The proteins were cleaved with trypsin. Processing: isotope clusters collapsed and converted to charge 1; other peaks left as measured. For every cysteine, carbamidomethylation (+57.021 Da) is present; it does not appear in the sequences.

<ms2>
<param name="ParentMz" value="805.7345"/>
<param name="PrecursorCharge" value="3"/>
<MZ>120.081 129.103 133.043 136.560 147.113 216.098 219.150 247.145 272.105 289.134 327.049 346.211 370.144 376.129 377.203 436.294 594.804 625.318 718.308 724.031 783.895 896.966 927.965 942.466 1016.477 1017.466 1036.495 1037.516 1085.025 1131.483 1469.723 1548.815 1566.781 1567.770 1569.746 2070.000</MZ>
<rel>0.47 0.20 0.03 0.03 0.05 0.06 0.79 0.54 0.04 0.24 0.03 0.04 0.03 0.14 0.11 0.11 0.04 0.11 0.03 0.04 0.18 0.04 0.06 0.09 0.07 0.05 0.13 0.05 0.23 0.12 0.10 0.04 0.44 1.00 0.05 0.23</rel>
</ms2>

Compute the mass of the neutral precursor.
2414.182 Da, obtained as 3 × (m/z − 1.00728).

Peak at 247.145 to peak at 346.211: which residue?
A difference of 99.066 is observed; it matches valine (V), residue mass 99.068.

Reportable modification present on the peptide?
No.

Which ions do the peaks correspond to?
219.150,a2
247.145,b2
120.081,immonium F
1566.781,y13
289.134,int CK
1085.025,y18++
2070.000,y17
129.103,y1-H2O
783.895,y13++
376.129,int SQC
1131.483,y9
625.318,y5
377.203,y3
436.294,int KPPL
1469.723,y12
1016.477,y8
216.098,int SQ
927.965,y15++
147.113,y1
346.211,b3
133.043,immonium C(cam)

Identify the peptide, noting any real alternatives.
FVVSQCKPPLKDEFDFTTEK
Match probability: 99%
Not ruled out: none in contention